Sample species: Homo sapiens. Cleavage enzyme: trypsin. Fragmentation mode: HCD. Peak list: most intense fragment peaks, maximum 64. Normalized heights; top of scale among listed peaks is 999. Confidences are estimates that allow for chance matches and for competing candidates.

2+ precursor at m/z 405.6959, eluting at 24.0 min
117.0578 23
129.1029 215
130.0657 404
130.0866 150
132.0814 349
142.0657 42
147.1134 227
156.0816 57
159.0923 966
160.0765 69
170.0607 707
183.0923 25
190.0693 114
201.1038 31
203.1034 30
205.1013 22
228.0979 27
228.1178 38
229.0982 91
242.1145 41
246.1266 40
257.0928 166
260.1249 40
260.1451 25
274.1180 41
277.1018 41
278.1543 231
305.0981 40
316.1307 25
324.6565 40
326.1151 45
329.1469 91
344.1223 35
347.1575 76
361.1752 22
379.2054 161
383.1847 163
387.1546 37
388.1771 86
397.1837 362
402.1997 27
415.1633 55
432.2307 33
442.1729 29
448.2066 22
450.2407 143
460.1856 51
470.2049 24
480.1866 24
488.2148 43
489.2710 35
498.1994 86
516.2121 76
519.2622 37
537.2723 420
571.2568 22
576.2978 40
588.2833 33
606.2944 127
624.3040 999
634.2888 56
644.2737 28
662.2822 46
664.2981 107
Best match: WSSATMK
Confidence: almost certain
Modified residues: none
Molecular formula: C35H55N9O11S
Calculated monoisotopic mass: 809.3742 Da
Protein: Leucine-rich repeat neuronal protein 1 (LRRN1, Q6UXK5)
Residues: 556-562
Order not shown by the fragments: none
Annotated peaks:
m/z 624.3040: y6
m/z 159.0923: imm(W)
m/z 537.2723: y5
m/z 397.1837: prec-NH3^2+
m/z 278.1543: y2
m/z 147.1134: y1
m/z 129.1029: y1-H2O
m/z 379.2054: y3
m/z 130.0866: y1-NH3
m/z 450.2407: y4
m/z 606.2944: y6-H2O
m/z 347.1575: internal SSAT
m/z 274.1180: b2
m/z 242.1145: internal SAT-H2O
m/z 260.1249: internal SAT
m/z 246.1266: a2
m/z 519.2622: y5-H2O
m/z 432.2307: y4-H2O
m/z 260.1451: y2-H2O